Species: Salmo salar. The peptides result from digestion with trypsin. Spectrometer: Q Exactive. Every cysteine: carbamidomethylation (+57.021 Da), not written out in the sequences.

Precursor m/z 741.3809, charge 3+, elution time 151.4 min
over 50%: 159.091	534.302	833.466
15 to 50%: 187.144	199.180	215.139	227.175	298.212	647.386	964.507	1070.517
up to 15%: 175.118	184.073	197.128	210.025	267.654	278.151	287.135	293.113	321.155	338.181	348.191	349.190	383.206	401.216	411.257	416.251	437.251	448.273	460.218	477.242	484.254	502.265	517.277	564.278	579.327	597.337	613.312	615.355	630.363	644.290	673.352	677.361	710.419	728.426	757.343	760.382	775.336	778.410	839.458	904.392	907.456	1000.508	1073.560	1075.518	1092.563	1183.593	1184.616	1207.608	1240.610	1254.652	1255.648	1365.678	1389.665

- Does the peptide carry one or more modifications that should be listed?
  No, none.

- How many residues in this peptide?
  A total of 18 residues.

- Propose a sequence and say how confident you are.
  TLWTILEGTDQMWLPVYR
Confidence: secure
Lower-ranked matches: -

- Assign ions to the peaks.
  imm(W) = 159.091 | y1 = 175.118 | a2 = 187.144 | b2-H2O = 197.128 | b2 = 215.139 | y4^2+ = 267.654 | y2-NH3 = 321.155 | y2 = 338.181 | b3-H2O = 383.206 | b3 = 401.216 | y3 = 437.251 | b4-H2O = 484.254 | b4 = 502.265 | y4-NH3 = 517.277 | y4 = 534.302 | b5-H2O = 597.337 | b5 = 615.355 | y5-NH3 = 630.363 | y5 = 647.386 | b6-H2O = 710.419 | b6 = 728.426 | y6 = 833.466 | b7-H2O = 839.458 | y7 = 964.507 | y8 = 1092.563 | b11-H2O = 1240.610 | b12 = 1389.665
Probable co-eluting peptide: LLALYETISQAMK [z=2] - b2 = 227.175 | y2 = 278.151 | b3 = 298.212 | y3 = 349.190 | y5 = 564.278 | y6 = 677.361 | y7 = 778.410 | y8 = 907.456 | y9 = 1070.517 | y10 = 1183.593